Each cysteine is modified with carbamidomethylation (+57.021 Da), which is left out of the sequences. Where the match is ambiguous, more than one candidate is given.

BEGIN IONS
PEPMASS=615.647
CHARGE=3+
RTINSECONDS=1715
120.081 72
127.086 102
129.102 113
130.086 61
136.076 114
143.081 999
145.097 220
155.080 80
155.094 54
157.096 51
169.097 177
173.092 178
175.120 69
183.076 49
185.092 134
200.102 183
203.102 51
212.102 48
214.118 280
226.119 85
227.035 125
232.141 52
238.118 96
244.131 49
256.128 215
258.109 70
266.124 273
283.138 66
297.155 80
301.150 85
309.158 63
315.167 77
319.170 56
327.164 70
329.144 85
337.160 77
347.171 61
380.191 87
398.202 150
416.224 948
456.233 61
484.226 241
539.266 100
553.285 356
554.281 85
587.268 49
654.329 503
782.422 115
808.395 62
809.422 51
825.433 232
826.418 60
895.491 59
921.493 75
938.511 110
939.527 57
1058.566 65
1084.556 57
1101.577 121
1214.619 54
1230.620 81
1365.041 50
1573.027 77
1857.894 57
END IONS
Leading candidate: AAATTAQEYLK[Carbamyl]THPSGR 0.90
Formula: C78H125N25O27; Monoisotopic mass: 1843.9177 Da; Share of listed intensity explained: 66%; Bond coverage: 13 of 16; Taxon: Homo sapiens; Stretches of unproven order: T5-Q7
Annotated peaks:
- 143.08: b2
- 416.22: y4
- 654.33: y6
- 553.29: y5
- 214.12: b3
- 825.43: y7
- 145.10: int AT-CO
- 200.10: y4-NH3^2
- 173.09: int AT
- 398.20: b5-H2O
- 185.09: int PS
- 1101.58: y9
- 136.08: imm. Y
- 938.51: y8
- 301.15: int TAQ
- 329.14: int AQE
- 226.12: int AAT-H2O
- 1230.62: y10
- 155.08: int AT-H2O
- 297.16: b4-H2O
- 315.17: b4
- 921.49: y8-NH3
- 258.11: int QE
- 175.12: y1
- 283.14: int TAQ-H2O
- 808.40: y7-NH3
- 1084.56: y9-NH3
- 319.17: y3
- 232.14: y2
- 203.10: int TT
- 157.10: int PS-CO
- 244.13: int AAT

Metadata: Sample: Homo sapiens. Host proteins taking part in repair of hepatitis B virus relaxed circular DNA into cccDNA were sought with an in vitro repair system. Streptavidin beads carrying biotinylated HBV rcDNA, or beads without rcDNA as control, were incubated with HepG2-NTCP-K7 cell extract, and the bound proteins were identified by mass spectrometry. The proteins underwent trypsin digestion. The instrument was Orbitrap Exploris 480, and the fragmentation method was HCD.